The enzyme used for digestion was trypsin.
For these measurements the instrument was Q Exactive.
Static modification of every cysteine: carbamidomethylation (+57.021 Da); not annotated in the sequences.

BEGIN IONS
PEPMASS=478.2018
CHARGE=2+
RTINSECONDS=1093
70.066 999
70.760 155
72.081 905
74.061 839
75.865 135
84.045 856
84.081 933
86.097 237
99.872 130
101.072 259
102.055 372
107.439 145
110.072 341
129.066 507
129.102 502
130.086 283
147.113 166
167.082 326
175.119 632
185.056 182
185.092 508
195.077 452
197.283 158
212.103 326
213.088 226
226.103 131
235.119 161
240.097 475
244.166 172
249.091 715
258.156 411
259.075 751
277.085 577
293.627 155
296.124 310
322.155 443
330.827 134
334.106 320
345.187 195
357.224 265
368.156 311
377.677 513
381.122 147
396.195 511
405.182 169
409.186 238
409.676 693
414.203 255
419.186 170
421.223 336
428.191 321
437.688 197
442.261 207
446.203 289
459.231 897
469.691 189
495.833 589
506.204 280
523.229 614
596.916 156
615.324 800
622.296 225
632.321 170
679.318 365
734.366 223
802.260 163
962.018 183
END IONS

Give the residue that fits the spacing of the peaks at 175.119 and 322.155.
Subtraction gives 147.036, which matches the residue mass of methionine (M) with oxidation (147.035).

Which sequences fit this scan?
{"M[Oxidation]EGVNSM[Oxidation]R": "99%"}

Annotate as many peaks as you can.
72.081: Imm-V, 459.231: y(4)-CH4SO, 84.045: Imm-E-H2O, 615.324: y(6)-CH4SO, 259.075: b(2)-H2O, 249.091: a(2), 175.119: y(1), 523.229: y(4), 277.085: b(2), 322.155: y(2), 258.156: y(2)-CH4SO, 102.055: Imm-E, 679.318: y(6), 334.106: b(3), 446.203: precursor-CH4SO²⁺, 506.204: y(4)-NH3, 409.186: y(3), 213.088: b(2)-CH4SO, 622.296: y(5), 345.187: y(3)-CH4SO, 469.691: precursor-NH3²⁺

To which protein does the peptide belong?
Aldehyde dehydrogenase (LOC115572848, A0A671VET3), residues 466 to 473; number of other genes with the same peptide: 1.

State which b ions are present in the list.
b2 and b3.

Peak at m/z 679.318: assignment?
At m/z 679.318 the ion is y(6), which denotes the last 6 residues (GVNSMR), charge 1+.